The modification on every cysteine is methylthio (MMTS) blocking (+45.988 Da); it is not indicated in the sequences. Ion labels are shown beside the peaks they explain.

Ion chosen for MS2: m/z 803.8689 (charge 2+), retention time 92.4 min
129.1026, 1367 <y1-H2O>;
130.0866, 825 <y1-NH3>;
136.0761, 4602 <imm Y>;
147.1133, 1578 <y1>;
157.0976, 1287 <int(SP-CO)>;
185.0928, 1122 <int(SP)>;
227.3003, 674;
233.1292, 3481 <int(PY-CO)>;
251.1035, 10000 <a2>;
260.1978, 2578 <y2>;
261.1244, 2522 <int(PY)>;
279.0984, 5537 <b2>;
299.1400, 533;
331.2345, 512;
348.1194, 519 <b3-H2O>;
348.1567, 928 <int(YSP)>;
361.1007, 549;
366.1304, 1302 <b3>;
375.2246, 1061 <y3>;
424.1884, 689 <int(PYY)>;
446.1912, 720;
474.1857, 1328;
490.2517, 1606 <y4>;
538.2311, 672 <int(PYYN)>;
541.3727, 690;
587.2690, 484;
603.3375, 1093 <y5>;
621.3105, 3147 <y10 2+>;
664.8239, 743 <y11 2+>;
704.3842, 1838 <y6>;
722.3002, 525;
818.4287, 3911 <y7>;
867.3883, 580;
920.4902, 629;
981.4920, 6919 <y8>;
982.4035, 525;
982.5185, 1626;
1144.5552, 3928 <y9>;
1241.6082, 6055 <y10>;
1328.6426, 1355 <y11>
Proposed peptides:
* N[+0.9840]YSPYYNTIDDLK | probable, 95%
Modified residues: deamidation on N1
Calculated monoisotopic mass: 1605.7199 Da
Precursor error: +2.1 ppm
Explained intensity: 88%
Backbone bonds with an ion: 11 of 12
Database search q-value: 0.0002
Protein: Keratin, type I cytoskeletal 9 (KRT9, P35527)
Observed mass: 1605.723 Da

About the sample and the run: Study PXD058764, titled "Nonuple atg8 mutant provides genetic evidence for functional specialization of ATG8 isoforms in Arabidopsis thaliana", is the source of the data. Taxon: Arabidopsis thaliana. Conditions of this sample: strain: Col-0; material: seedlings, 7-day-old; extract: streptavidin pull-down of biotinylated proteins, on-bead trypsin digest. The enzyme used for digestion was trypsin. Fragmentation: HCD; instrument: Orbitrap Exploris 480.